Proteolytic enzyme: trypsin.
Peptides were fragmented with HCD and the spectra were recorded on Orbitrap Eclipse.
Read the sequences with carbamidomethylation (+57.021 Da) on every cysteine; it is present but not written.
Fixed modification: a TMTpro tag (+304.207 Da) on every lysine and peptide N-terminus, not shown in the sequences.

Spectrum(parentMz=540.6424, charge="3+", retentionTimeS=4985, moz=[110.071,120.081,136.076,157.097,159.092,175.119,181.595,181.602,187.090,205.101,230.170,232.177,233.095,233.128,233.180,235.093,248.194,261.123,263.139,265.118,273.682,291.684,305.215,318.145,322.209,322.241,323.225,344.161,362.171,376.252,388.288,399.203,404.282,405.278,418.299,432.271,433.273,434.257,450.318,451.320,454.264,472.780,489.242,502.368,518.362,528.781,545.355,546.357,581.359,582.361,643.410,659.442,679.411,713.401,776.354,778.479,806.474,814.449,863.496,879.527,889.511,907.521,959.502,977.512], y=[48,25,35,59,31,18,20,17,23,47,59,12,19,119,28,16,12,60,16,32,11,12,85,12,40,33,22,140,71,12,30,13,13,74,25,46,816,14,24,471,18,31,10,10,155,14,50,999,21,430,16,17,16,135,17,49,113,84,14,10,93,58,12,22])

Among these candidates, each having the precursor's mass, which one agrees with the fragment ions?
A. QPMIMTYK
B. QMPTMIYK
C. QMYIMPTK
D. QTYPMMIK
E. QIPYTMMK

The answer is E. The b and y ion matches total 2 for A, 2 for B, 2 for C, 2 for D and 11 for E.

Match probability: 0.99
Assigned peaks: immonium Y 136.076, TM-CO internal 205.101, TM internal 233.095, PY-CO internal 233.128, PY internal 261.123, YT internal 265.118, y2++ 291.684, tag ion 305.215, PYT-H2O internal 344.161, PYT internal 362.171, a1 405.278, b1 433.273, y1 451.320, a2 518.362, y6-H2O++ 528.781, b2 546.357, y2 582.361, b3 643.410, y3 713.401, a4 778.479, b4 806.474, y4 814.449, a5 879.527, b5-H2O 889.511, b5 907.521, y5-H2O 959.502, y5 977.512